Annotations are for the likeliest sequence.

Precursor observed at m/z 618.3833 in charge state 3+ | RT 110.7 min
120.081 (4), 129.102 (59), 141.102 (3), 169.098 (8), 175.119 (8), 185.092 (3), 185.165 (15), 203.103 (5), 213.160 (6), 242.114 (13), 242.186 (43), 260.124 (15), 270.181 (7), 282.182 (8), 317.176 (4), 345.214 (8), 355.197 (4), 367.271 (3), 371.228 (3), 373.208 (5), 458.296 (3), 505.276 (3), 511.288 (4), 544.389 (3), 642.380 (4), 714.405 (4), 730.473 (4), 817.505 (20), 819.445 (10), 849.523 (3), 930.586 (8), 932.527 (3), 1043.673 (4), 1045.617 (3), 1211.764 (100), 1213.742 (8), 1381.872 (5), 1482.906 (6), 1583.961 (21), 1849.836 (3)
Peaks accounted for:
* 544.389 = y4
* 730.473 = y5
* 817.505 = y6
* 930.586 = y7
* 1043.673 = y8
* 1211.764 = y10
* 1381.872 = y12
* 1482.906 = y13
* 1583.961 = y14
* 270.181 = b2
* 371.228 = b3
* 642.380 = b6
* 511.288 = b5-H2O
* 129.102 = a1
* 242.186 = a2
* 141.102 = internal-PA-CO
* 169.098 = internal-PA
* 185.092 = internal-TT-H2O
* 203.103 = internal-TT
* 242.114 = internal-TTG-H2O
* 260.124 = internal-TTG
* 282.182 = internal-LPA
* 373.208 = internal-LTTG
Top candidate: [Carbamidomethyl]-VLTTGLPALISWIKRK
Conf.: 70%
Next best: n/a
Precursor neutral mass: 1852.128 Da

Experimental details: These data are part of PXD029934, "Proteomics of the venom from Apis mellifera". The material is from Apis mellifera. Conditions of this sample: material: crude venom. Proteins were subjected to digestion with trypsin. Source instrument: Q Exactive HF-X.